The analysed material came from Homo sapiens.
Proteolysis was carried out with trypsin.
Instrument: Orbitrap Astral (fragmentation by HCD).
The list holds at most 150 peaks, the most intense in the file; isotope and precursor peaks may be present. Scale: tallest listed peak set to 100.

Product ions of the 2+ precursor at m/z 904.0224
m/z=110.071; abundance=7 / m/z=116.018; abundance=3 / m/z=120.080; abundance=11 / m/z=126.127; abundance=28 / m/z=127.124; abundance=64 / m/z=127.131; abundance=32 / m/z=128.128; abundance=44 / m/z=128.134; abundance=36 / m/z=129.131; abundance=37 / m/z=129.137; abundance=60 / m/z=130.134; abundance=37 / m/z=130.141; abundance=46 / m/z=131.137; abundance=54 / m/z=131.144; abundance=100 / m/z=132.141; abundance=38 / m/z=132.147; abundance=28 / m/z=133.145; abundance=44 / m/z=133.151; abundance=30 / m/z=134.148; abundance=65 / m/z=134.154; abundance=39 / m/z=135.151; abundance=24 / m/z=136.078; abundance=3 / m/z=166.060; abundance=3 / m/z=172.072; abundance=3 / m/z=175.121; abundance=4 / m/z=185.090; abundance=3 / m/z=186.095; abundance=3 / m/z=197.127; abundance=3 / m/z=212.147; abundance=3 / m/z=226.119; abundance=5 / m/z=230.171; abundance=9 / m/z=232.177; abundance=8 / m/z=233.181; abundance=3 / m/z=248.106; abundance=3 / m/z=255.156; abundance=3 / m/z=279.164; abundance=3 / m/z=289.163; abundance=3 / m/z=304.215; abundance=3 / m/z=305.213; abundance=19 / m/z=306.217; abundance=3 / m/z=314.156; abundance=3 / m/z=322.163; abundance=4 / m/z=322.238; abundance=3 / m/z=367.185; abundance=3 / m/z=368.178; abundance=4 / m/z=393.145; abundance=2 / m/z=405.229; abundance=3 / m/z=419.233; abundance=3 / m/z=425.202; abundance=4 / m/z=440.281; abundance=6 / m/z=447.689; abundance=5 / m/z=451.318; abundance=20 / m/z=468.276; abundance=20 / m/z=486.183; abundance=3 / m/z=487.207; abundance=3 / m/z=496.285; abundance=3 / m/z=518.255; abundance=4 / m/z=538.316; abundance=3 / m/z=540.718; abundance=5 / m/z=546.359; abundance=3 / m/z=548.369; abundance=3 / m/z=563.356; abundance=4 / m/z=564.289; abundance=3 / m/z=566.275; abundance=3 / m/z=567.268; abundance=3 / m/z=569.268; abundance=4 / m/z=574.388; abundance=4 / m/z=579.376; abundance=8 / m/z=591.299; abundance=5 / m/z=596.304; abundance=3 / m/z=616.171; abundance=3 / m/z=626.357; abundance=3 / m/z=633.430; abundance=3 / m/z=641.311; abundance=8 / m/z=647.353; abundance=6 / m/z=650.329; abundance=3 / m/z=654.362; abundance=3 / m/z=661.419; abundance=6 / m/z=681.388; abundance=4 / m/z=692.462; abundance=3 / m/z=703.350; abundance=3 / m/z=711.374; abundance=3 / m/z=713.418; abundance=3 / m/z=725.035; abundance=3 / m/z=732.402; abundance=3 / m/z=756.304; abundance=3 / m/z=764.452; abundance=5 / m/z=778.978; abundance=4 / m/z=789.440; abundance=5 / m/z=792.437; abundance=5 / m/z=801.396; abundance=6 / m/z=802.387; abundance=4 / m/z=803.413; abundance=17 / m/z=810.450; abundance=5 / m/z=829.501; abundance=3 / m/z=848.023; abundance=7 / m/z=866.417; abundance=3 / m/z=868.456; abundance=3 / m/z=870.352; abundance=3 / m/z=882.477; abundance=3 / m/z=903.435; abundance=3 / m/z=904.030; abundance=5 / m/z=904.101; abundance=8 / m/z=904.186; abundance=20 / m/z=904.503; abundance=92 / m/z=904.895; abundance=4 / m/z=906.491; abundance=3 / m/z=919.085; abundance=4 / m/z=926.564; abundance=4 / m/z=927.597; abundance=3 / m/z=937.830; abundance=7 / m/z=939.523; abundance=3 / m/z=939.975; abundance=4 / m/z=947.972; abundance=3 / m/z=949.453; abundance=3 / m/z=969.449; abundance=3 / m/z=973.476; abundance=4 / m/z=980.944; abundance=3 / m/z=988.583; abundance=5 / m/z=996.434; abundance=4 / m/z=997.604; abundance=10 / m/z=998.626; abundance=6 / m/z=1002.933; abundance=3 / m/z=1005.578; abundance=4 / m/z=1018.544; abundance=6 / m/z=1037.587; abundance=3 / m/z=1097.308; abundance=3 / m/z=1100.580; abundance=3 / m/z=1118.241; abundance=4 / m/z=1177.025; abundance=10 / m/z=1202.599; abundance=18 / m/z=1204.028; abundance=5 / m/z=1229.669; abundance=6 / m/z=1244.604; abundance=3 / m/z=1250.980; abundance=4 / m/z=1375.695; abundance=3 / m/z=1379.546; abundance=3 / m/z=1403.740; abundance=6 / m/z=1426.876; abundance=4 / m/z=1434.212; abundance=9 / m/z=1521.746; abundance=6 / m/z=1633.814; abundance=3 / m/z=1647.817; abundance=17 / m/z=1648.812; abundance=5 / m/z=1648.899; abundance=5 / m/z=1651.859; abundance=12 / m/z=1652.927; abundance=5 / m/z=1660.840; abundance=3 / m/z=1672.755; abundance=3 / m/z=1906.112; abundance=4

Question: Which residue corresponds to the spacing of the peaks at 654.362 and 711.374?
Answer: The step is 57.012; glycine (G) has residue mass 57.021 and matches it.

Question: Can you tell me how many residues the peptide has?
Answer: 10 amino acid residues.

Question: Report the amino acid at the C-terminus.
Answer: K, that is, lysine.

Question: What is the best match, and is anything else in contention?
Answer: [+304.2071]-YWGVASFLQK[+304.2071] (prob. 99%)

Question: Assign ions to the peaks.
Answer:
451.32,y1
579.38,y2
692.46,y3
926.56,y5
997.60,y6
468.28,b1
654.36,b2
711.37,b3
810.45,b4
792.44,b4-18
440.28,a1
626.36,a2
120.08,immonium F
136.08,immonium Y
305.21,cleaved tag
126.13,tag reporter
127.12,tag reporter
127.13,tag reporter
128.13,tag reporter
128.13,tag reporter
129.13,tag reporter
129.14,tag reporter
130.13,tag reporter
130.14,tag reporter
131.14,tag reporter
131.14,tag reporter
132.14,tag reporter
132.15,tag reporter
133.15,tag reporter
133.15,tag reporter
134.15,tag reporter
134.15,tag reporter
135.15,tag reporter
306.22,cleaved tag iso1

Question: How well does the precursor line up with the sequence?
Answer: The theoretical m/z is 904.0235, which gives an error of -1.3 ppm.